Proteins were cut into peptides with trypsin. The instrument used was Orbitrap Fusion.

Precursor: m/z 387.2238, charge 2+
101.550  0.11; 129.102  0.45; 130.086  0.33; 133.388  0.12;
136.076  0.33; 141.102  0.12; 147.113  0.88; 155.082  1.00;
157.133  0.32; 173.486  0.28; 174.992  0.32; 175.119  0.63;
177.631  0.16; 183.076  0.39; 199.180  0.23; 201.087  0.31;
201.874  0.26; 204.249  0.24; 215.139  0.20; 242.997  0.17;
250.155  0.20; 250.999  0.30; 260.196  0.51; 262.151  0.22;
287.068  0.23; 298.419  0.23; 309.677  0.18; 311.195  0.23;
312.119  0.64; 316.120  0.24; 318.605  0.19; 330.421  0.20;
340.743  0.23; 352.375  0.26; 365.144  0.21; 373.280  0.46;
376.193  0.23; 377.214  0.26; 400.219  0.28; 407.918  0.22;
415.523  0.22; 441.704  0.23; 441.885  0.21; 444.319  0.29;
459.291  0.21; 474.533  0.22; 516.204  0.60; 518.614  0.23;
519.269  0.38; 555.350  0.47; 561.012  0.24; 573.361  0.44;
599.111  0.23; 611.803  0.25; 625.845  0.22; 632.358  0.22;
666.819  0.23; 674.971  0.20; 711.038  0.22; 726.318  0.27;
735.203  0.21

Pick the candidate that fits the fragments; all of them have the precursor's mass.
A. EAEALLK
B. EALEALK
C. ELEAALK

A, which is EAEALLK. Matched fragment ions of the b and y series: 6 for A, 4 for B and 2 for C.

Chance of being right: 99%
Annotation: y1-H2O at 129.102 | y1-NH3 at 130.086 | y1 at 147.113 | b2-H2O at 183.076 | b2 at 201.087 | y2 at 260.196 | b3-H2O at 312.119 | y3 at 373.280 | y4 at 444.319 | y5-H2O at 555.350 | y5 at 573.361